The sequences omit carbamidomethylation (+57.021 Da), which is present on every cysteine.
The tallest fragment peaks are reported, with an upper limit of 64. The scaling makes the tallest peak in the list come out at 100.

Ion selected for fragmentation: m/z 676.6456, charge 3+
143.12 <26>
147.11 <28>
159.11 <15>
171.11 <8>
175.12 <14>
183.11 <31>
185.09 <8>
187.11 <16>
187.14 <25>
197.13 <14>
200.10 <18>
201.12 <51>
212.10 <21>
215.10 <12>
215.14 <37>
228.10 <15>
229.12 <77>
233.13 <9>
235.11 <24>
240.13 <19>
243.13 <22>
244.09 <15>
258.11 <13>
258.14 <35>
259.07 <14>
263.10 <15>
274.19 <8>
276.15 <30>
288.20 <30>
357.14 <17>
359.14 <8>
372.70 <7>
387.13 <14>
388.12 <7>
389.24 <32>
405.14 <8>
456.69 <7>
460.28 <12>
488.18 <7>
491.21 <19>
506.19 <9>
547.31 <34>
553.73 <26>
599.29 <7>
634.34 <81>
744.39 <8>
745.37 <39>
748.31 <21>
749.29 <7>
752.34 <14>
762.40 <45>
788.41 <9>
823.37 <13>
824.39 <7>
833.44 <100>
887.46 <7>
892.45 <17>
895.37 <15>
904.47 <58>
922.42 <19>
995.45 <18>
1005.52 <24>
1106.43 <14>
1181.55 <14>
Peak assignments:
147.11	y1
200.10	internal AQ
201.12	a2
215.14	internal LE-CO
229.12	b2
235.11	internal DF-CO
243.13	internal LE
244.09	internal DQ
258.11	internal QE
258.14	y2-H2O
263.10	internal DF
276.15	y2
372.70	y7-H2O 2+
387.13	internal QEM[+15.9949]-H2O
389.24	y3
405.14	internal QEM[+15.9949]
460.28	y4
491.21	b4
506.19	internal DFDQ
547.31	y5
634.34	y6
744.39	y7-H2O
745.37	y7-NH3
748.31	b6
762.40	y7
833.44	y8
904.47	y9
1005.52	y10
1106.43	b9-H2O
Peptide: LDFDQEM[+15.9949]QTAAQSSALEK
Certainty: almost certain
Other candidates: -
Modifications: oxidation on M7 | Molecular formula: C84H134N22O34S | Theoretical neutral mass: 2026.9154 Da | Precursor mass error: -0.2 ppm | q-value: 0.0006 | Protein: Actin (PANT1444_LOCUS18605, A0A6T7U5C1) | Species: Phaeocystis antarctica | Measured neutral mass: 2026.915 Da | Residues whose order the peaks leave open: L1-D2, F3-D4, Q5-E6, M7-Q8

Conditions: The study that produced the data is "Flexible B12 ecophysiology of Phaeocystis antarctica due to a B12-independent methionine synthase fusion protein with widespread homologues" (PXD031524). The sample derives from Phaeocystis antarctica. Digestion of the proteins employed trypsin. Which instrument? Q Exactive.